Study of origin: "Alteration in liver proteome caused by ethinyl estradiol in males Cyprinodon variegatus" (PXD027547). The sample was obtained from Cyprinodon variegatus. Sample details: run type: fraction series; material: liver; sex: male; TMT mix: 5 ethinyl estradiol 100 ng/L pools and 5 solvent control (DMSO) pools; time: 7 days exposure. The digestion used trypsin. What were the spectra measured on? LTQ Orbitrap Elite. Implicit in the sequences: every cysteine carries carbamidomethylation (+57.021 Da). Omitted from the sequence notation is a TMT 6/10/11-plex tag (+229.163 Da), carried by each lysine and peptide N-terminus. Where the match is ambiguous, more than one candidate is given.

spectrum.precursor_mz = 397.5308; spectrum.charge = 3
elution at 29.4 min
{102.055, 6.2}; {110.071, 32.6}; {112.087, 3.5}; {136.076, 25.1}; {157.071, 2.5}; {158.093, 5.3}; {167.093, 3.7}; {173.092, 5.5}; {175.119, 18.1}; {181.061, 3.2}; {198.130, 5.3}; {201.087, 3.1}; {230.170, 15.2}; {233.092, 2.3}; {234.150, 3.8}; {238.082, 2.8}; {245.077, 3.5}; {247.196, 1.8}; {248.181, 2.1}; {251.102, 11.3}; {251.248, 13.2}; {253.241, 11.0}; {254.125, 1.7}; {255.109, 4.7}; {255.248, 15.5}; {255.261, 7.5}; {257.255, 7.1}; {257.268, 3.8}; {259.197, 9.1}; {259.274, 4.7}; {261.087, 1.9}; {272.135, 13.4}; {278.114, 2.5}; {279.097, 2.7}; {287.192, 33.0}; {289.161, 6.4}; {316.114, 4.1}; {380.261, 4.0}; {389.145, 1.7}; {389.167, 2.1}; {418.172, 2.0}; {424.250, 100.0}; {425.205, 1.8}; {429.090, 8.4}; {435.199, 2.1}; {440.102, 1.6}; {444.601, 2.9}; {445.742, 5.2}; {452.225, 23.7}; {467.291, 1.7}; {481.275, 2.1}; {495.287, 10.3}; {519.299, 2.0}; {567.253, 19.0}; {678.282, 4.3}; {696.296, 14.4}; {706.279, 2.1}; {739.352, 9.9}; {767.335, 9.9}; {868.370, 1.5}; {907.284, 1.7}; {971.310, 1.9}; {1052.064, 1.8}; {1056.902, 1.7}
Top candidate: GHAEDYNR
P(correct): 0.99
Elemental formula: C47[13C]4H76N15[15N]O17; Monoisotopic mass: 1189.5679 Da; Order not fixed by the main ion series: none
Ion assignments: 102.055 = imm(E); 110.071 = imm(H); 112.087 = imm(R-NH3); 136.076 = imm(Y); 158.093 = y(1)-NH3; 173.092 = internal-AE-CO; 175.119 = y(1); 201.087 = internal-AE; 230.170 = intact tag; 245.077 = internal-ED; 251.102 = internal-DY-CO; 259.197 = a(1); 272.135 = y(2)-NH3; 278.114 = internal-YN; 279.097 = internal-DY; 287.192 = b(1); 289.161 = y(2); 316.114 = internal-AED; 424.250 = b(2); 435.199 = y(3)-NH3; 452.225 = y(3); 467.291 = a(3); 495.287 = b(3); 567.253 = y(4); 678.282 = y(5)-H2O; 696.296 = y(5); 739.352 = b(5); 767.335 = y(6)